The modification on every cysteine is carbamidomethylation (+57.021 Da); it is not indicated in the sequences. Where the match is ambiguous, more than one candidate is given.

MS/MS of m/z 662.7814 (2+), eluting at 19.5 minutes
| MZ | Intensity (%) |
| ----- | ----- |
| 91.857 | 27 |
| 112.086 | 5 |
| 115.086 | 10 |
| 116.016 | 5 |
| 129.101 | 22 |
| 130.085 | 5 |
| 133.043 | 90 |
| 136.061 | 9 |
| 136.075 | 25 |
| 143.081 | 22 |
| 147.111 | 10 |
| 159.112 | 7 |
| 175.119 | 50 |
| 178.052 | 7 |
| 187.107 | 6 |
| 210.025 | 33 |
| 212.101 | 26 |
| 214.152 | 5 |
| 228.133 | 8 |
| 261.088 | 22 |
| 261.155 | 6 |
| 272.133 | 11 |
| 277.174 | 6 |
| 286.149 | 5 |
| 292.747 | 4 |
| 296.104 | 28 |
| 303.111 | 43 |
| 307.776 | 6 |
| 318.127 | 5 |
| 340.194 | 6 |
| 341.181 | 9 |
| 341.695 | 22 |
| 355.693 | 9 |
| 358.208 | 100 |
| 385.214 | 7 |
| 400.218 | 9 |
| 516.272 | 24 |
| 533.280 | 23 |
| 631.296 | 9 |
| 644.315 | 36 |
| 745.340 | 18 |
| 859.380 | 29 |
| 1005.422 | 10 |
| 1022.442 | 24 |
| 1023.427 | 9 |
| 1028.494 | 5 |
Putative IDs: {"AACYNNDGTPNK": 0.99}
PTMs: only the fixed ones; Intensity explained: 57%; Backbone bonds with an ion: 9 of 11; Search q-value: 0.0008; Source protein: Glutamine synthetase (GLN1, P32288); Species: Saccharomyces cerevisiae; Measured neutral mass: 1323.548 Da; Cleavage: one end was not made by the enzyme
Fragment assignments:
m/z 115.086: a2
m/z 129.101: y1-18
m/z 130.085: y1-17
m/z 133.043: Imm-C(cam)
m/z 136.075: Imm-Y
m/z 143.081: b2
m/z 147.111: y1
m/z 212.101: int(PN)
m/z 261.155: y2
m/z 303.111: b3
m/z 340.194: y3-18
m/z 341.181: y3-17
m/z 358.208: y3
m/z 516.272: y5
m/z 631.296: y6
m/z 745.340: y7
m/z 859.380: y8
m/z 1005.422: y9-17
m/z 1022.442: y9

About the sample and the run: The sample comes from Saccharomyces cerevisiae. Sample conditions: strain: S288c (ATCC 204508); material: tryptic digest of whole cells with spiked-in protein digests; spike-in mixture: sample 1. Enzyme used for proteolysis: trypsin. These are HCD spectra acquired on Q Exactive.